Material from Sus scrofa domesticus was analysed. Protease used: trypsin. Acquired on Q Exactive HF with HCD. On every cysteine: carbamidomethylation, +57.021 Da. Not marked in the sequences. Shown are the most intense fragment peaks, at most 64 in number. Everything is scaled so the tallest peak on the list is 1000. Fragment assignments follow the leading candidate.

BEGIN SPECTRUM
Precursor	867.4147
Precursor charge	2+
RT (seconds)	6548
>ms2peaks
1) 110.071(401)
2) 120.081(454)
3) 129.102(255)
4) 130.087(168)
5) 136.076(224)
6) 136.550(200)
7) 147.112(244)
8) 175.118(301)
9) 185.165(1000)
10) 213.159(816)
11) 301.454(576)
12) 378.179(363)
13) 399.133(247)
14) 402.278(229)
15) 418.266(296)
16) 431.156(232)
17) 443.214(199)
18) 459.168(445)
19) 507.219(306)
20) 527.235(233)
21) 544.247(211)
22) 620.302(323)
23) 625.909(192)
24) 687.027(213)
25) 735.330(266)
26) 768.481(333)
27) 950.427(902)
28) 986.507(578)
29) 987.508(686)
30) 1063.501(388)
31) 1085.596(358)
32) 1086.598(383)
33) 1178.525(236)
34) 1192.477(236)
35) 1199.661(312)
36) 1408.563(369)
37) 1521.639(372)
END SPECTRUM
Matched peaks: y1 +K 147.112; y3 +CA 378.179; y4 +E 507.219; y5 +I 620.302; y6 +D 735.330; y8 +SQ 950.427; y9 +L 1063.501; y10 +D 1178.525; y12 +DD 1408.563; y13 +L 1521.639; b2 +VL 213.159; y1-H2O 129.102; y1-NH3 130.087; a2 185.165; internal-LDDD 459.168
Best hit: VLLDDDLSQDIECAK
Certainty: 99%
Monoisotopic mass: 1732.8189 Da
Precursor error: -2.4 ppm
Explained intensity: 48%
Precursor neutral mass: 1732.815 Da
Residues whose order the peaks leave open: V1-L2, S8-Q9, C13-A14